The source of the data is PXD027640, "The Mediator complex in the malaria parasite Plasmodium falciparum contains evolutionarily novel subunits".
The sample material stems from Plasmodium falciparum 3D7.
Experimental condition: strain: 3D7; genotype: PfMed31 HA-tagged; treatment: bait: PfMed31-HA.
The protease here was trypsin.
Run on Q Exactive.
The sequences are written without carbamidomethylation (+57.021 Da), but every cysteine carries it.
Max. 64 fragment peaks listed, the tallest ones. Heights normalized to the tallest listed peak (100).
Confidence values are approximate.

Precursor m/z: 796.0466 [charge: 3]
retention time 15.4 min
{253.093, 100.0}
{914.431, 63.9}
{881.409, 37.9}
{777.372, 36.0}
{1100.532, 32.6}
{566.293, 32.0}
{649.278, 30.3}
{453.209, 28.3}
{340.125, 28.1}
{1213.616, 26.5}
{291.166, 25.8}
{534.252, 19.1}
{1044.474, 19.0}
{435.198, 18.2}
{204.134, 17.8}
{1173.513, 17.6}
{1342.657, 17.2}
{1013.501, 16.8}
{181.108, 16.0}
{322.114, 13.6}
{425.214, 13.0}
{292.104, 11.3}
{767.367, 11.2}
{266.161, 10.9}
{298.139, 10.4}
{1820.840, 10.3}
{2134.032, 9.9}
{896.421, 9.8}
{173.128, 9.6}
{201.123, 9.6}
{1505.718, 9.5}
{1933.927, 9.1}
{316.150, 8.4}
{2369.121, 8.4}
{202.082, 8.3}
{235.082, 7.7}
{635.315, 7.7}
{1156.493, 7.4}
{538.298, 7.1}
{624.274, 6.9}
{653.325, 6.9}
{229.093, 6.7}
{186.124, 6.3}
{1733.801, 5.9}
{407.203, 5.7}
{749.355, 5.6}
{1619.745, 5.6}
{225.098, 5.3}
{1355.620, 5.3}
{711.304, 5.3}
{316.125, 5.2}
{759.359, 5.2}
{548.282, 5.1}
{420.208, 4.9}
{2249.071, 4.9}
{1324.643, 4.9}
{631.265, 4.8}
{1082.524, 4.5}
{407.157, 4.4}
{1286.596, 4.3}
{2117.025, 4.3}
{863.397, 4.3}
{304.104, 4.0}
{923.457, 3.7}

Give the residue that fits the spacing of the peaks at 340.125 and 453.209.
The residue matching the gap of 113.084 is leucine or isoleucine (L/I), residue mass 113.084.

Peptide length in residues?
21 residues long.

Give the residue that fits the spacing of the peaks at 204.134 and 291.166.
The interval measures 87.032 and matches serine (S), residue mass 87.032.

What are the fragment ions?
173.13 [int. SI-CO], 186.12 [y2-H2O], 201.12 [int. SI], 202.08 [int. SN], 204.13 [y2], 225.10 [a2], 229.09 [int. NN], 235.08 [b2-H2O], 253.09 [b2], 266.16 [int. HK], 291.17 [y3], 298.14 [int. DSI-H2O], 316.13 [int. SNN], 316.15 [int. DSI], 322.11 [b3-H2O], 340.13 [b3], 407.16 [int. NYE], 420.21 [y4], 425.21 [a4], 435.20 [b4-H2O], 453.21 [b4], 534.25 [y5], 538.30 [a5], 548.28 [b5-H2O], 566.29 [b5], 631.27 [y6-H2O], 635.32 [b6-H2O], 649.28 [y6], 653.33 [b6], 749.36 [b7-H2O], 759.36 [y7-H2O], 767.37 [b7], 777.37 [y7], 863.40 [b8-H2O], 881.41 [b8], 896.42 [y8-H2O], 914.43 [y8], 1013.50 [y9], 1044.47 [b9], 1082.52 [y10-H2O], 1100.53 [y10], 1156.49 [b10-NH3], 1173.51 [b10], 1213.62 [y11], 1286.60 [b11], 1324.64 [y12-H2O], 1342.66 [y12], 1355.62 [b12-H2O], 1505.72 [y13], 1733.80 [y15], 1820.84 [y16], 1933.93 [y17], 2117.03 [y19-NH3], 2134.03 [y19], 2249.07 [y20]

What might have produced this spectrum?
HDSILSNNYELSVHKDNESGK
P(correct): 99%

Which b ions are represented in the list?
b2, b3, b4, b5, b6, b7, b8, b9, b10 and b11.

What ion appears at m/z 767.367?
The annotation at m/z 767.367 is b7, which stands for the first 7 residues (HDSILSN), charge 1+.

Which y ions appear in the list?
y2, y3, y4, y5, y6, y7, y8, y9, y10, y11, y12, y13, y15, y16, y17, y19 and y20.

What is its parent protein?
Dolichyl-phosphate-mannose--protein mannosyltransferase, putative (PF3D7_1010700, Q8IJT8), residues 110 to 130.